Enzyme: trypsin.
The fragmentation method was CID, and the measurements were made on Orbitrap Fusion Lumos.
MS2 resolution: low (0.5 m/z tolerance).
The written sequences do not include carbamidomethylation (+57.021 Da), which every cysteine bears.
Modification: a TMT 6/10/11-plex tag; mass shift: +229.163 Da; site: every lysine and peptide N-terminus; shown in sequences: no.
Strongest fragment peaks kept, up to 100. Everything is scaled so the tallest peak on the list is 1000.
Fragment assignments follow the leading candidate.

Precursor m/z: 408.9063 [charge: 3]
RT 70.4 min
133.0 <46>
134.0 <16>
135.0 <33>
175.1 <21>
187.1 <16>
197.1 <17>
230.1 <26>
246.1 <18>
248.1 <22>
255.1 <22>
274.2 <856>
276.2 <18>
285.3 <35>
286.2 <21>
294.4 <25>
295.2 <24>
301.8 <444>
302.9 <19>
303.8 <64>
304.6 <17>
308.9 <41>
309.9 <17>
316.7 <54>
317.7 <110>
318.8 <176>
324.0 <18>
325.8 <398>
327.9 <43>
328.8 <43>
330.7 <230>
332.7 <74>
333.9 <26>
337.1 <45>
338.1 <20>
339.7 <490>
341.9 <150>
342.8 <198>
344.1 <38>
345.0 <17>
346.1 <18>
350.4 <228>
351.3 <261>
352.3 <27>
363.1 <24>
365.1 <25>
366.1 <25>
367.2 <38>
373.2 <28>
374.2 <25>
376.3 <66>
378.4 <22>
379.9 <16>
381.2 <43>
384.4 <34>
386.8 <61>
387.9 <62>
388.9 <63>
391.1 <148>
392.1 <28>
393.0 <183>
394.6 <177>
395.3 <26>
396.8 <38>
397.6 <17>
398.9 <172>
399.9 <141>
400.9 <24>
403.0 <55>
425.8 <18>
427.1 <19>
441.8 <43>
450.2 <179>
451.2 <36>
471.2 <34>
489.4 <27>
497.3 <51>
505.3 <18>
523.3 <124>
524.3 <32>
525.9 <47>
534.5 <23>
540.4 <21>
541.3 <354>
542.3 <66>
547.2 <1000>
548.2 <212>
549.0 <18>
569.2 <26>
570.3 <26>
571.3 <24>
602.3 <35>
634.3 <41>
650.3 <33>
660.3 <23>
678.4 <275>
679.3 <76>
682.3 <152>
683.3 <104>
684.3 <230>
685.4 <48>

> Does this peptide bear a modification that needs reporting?
Negative.

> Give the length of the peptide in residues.
9 residues in total.

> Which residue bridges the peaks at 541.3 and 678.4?
The residue mass of histidine (H) is 137.1, which matches the gap of 137.1.

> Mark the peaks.
m/z 175.1: y1
m/z 274.2: y5²⁺
m/z 330.7: b4-H2O²⁺
m/z 339.7: b4²⁺
m/z 342.8: y6²⁺
m/z 393.0: y7²⁺ or y3
m/z 450.2: y4
m/z 451.2: y4 13C
m/z 523.3: b3-H2O
m/z 524.3: b3-H2O 13C
m/z 541.3: b3
m/z 542.3: b3 13C
m/z 547.2: y5
m/z 548.2: y5 13C
m/z 678.4: b4
m/z 679.3: b4 13C
m/z 684.3: y6
m/z 685.4: y6 13C

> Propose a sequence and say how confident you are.
LPTHPGFAR
Posterior probability: 0.99
Close rivals: nothing close